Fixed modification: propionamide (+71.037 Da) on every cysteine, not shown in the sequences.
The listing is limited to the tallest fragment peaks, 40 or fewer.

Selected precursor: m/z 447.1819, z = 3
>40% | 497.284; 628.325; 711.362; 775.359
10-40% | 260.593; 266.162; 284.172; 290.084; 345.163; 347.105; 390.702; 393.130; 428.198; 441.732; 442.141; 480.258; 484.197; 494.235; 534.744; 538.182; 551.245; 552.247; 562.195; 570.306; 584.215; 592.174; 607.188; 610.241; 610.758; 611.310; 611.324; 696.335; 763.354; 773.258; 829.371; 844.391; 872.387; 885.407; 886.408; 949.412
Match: CDTCM(+15.99)MNVHK [95%]
Modifications: oxidation on M5
Elemental formula: C51H86N16O18S4
Theoretical neutral mass: 1338.5189 Da
Error: +3.7 ppm
Intensity explained: 50%
Bonds covered: 6 of 9
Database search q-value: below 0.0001
Protein: Protein kinase C beta type (PRKCB, P05771)
Organism: Homo sapiens
Measured neutral mass: 1338.524 Da
Order not shown by the fragments: C1-D2, N7-V8, H9-K10
Interpreted peaks: 266.162: y2-H2O+, 284.172: y2+, 290.084: b2+, 393.130: int. M(+15.99)MN, 480.258: y4-NH3+, 497.284: y4+, 628.325: y5+, 711.362: y6-CH4SO+, 775.359: y6+, 885.407: y7-CH4SO+, 949.412: y7+

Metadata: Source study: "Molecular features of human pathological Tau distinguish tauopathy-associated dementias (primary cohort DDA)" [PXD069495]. Source organism: Homo sapiens. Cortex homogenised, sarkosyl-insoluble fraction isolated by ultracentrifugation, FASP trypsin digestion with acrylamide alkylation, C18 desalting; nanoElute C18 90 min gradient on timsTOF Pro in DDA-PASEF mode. The sample: material: cerebral cortex; clinical group: chronic traumatic encephalopathy; extract: sarkosyl-insoluble fraction. Enzyme used for proteolysis: trypsin. Acquisition instrument: timsTOF Pro.